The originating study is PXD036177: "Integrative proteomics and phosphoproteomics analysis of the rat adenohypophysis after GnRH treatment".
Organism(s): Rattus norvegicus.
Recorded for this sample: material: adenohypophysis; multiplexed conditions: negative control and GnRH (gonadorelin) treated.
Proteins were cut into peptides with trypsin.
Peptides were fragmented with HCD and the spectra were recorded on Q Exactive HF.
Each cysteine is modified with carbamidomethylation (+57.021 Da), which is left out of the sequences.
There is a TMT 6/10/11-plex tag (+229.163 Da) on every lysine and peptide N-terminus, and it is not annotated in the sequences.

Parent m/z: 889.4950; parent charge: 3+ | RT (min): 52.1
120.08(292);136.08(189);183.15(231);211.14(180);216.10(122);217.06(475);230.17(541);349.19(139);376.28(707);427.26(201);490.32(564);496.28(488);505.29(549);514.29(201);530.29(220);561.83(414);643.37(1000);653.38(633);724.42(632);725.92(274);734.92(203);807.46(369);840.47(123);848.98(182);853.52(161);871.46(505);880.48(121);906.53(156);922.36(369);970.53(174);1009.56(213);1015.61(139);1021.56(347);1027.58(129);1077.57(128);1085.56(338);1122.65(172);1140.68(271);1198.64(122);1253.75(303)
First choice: HYLPLSSILNTLDVM(ox)AYNK - confident
Matched intensity: 83%
Source protein: Beta-hexosaminidase subunit alpha (Hexa, Q641X3)
Residues: 179-197
Protein's organism: Rattus norvegicus
Precursor neutral mass: 2665.463 Da
Residues whose order the peaks leave open: H1-Y2, P4-L5, N10-T11
Peak identities: 136.08 is imm Y, 183.15 is internal-LP-CO, 211.14 is internal-LP, 216.10 is internal-NT, 230.17 is intact tag, 376.28 is y1, 427.26 is b5++, 490.32 is y2, 505.29 is b7-H2O++, 514.29 is b7++, 530.29 is b2, 561.83 is b8-H2O++, 643.37 is b3, 653.38 is y3, 724.42 is y4, 725.92 is b11-H2O++, 734.92 is b11++, 807.46 is y5-CH4SO, 840.47 is b13-NH3++, 848.98 is b13++, 853.52 is b5, 871.46 is y5, 906.53 is y6-CH4SO, 970.53 is y6, 1009.56 is b7-H2O, 1021.56 is y7-CH4SO, 1027.58 is b7, 1085.56 is y7, 1122.65 is b8-H2O, 1140.68 is b8, 1198.64 is y8, 1253.75 is b9